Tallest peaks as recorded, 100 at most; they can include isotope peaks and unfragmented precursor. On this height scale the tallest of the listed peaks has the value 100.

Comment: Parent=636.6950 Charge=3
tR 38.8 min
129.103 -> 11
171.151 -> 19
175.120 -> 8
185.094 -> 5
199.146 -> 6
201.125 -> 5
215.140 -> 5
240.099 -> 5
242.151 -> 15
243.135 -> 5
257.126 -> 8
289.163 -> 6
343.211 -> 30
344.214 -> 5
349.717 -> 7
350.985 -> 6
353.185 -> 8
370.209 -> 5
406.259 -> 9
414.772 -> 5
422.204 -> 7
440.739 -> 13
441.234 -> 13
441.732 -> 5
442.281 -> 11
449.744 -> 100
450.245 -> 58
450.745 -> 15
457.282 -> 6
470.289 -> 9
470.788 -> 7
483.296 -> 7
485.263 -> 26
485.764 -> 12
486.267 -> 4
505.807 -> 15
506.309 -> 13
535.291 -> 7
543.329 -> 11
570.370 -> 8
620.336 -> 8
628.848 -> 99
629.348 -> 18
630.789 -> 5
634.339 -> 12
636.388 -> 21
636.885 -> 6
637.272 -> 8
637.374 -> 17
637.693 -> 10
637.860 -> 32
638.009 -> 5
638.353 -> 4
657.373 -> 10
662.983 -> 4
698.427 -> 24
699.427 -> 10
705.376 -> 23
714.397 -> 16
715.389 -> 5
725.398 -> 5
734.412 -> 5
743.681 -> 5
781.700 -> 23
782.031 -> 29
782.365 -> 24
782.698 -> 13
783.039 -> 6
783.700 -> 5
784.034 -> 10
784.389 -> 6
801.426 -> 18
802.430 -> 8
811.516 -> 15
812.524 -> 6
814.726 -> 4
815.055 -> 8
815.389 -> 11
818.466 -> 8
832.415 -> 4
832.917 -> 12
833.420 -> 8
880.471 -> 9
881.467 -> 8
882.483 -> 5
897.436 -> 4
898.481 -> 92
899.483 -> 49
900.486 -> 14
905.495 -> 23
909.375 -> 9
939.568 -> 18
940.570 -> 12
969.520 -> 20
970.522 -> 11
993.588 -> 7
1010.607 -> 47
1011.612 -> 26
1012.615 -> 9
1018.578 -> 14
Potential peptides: {"KSLQLQLQAPSGNTVPAR": "strong"}
Formula: C82H142N26O26; Theoretical neutral mass: 1907.0589 Da; Precursor error: +2.3 ppm; Explained intensity: 58%; Backbone bonds with an ion: 13 of 17; From protein: AP-1 complex subunit gamma-like 2 (AP1G2, O75843); Taxon: Homo sapiens; Neutral mass: 1907.063 Da; Order taken from the database: K1-Q4, P16-A17
Fragment assignments:
| m/z | ion |
|---|---|
| 175.120 | y_1 |
| 185.094 | int. PS |
| 201.125 | int. SL |
| 242.151 | int. LQ |
| 343.211 | y_3 |
| 344.214 | y_3 isotope |
| 349.717 | b_6++ |
| 370.209 | int. QLQ |
| 406.259 | b_7++ |
| 440.739 | y_9-H2O++ |
| 441.234 | y_9-NH3++ |
| 441.732 | y_9-NH3++ isotope |
| 442.281 | y_4 |
| 449.744 | y_9++ |
| 450.245 | y_9++ isotope |
| 450.745 | y_9++ 2nd isotope |
| 457.282 | b_4 |
| 470.289 | b_8++ |
| 470.788 | b_8++ isotope |
| 483.296 | int. LQLQ |
| 485.263 | y_10++ |
| 485.764 | y_10++ isotope |
| 486.267 | y_10++ 2nd isotope |
| 505.807 | b_9++ |
| 506.309 | b_9++ isotope |
| 543.329 | y_5 |
| 570.370 | b_5 |
| 657.373 | y_6 |
| 698.427 | b_6 |
| 699.427 | b_6 isotope |
| 714.397 | y_7 |
| 725.398 | b_14-NH3++ |
| 801.426 | y_8 |
| 802.430 | y_8 isotope |
| 811.516 | b_7 |
| 812.524 | b_7 isotope |
| 880.471 | y_9-H2O |
| 881.467 | y_9-H2O isotope |
| 898.481 | y_9 |
| 899.483 | y_9 isotope |
| 900.486 | y_9 2nd isotope |
| 939.568 | b_8 |
| 940.570 | b_8 isotope |
| 969.520 | y_10 |
| 970.522 | y_10 isotope |
| 993.588 | b_9-NH3 |
| 1010.607 | b_9 |
| 1011.612 | b_9 isotope |
| 1012.615 | b_9 2nd isotope |

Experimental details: In terms of species, the sample is from Homo sapiens. Fragmentation mode: HCD.